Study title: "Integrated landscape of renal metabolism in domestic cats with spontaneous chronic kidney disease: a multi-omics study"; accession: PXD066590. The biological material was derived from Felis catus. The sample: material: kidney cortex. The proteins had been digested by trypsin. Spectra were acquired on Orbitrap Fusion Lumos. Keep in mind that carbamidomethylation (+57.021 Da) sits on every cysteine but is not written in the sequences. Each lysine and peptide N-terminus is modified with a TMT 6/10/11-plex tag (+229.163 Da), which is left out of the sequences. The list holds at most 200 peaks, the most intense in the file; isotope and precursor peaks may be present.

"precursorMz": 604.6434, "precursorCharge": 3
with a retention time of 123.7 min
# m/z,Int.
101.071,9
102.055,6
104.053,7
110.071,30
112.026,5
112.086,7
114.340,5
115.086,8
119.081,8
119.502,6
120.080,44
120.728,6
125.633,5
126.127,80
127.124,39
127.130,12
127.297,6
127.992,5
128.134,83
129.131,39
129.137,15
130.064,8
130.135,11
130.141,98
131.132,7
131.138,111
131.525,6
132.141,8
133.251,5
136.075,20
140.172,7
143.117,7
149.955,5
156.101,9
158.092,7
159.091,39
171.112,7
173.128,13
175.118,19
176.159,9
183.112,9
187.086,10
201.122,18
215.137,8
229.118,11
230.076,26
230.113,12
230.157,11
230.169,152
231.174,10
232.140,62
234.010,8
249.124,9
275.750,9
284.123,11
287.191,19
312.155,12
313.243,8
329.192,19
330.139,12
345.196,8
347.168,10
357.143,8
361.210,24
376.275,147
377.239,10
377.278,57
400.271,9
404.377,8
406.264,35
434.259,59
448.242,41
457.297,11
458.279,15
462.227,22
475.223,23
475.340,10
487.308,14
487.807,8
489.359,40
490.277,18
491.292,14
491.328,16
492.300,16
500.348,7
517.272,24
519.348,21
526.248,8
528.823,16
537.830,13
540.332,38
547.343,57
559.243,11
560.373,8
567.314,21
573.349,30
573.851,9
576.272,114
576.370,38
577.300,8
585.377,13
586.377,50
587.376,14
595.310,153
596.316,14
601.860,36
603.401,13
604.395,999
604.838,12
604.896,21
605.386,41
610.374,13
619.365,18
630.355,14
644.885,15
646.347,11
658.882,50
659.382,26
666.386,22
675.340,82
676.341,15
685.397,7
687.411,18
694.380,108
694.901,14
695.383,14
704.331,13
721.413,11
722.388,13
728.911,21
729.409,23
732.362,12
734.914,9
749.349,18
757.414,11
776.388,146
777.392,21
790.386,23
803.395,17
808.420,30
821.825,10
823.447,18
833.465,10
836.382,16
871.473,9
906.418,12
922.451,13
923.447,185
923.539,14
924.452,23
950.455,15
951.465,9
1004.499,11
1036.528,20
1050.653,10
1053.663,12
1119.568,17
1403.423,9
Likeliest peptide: MSFVNDLTVTQDGR (99%)
Theoretical neutral mass: 1810.9086 Da | Precursor error: -0.1 ppm | Explained intensity: 42% | Bonds covered: 13 of 13 | Organism: Felis catus
Annotation:
m/z 175.12: y1
m/z 232.14: y2
m/z 347.17: y3
m/z 475.22: y4
m/z 576.27: y5
m/z 675.34: y6
m/z 776.39: y7
m/z 1004.50: y9
m/z 361.21: b1
m/z 448.24: b2
m/z 595.31: b3
m/z 694.38: b4
m/z 808.42: b5
m/z 923.45: b6
m/z 1036.53: b7
m/z 158.09: y1-NH3
m/z 330.14: y3-NH3
m/z 559.24: y5-NH3
m/z 577.30: b3-H2O
m/z 906.42: b6-NH3
m/z 1119.57: b8-H2O
m/z 567.31: a3
m/z 666.39: a4
m/z 173.13: internal TV-CO
m/z 183.11: internal TV-H2O
m/z 201.12: internal TV
m/z 215.14: internal LT
m/z 229.12: internal DL
m/z 230.08: internal ND
m/z 230.11: internal TQ
m/z 101.07: imm(Q)
m/z 104.05: imm(M)
m/z 112.09: imm(R-NH3)
m/z 120.08: imm(F)
m/z 230.17: whole tag
m/z 126.13: reporter
m/z 127.12: reporter
m/z 127.13: reporter
m/z 128.13: reporter
m/z 129.13: reporter
m/z 129.14: reporter
m/z 130.14: reporter
m/z 130.14: reporter
m/z 131.13: reporter
m/z 131.14: reporter
m/z 132.14: reporter+i
m/z 231.17: whole tag+i
m/z 596.32: b3+i
m/z 676.34: y6+i
m/z 695.38: b4+i
m/z 777.39: y7+i
m/z 924.45: b6+i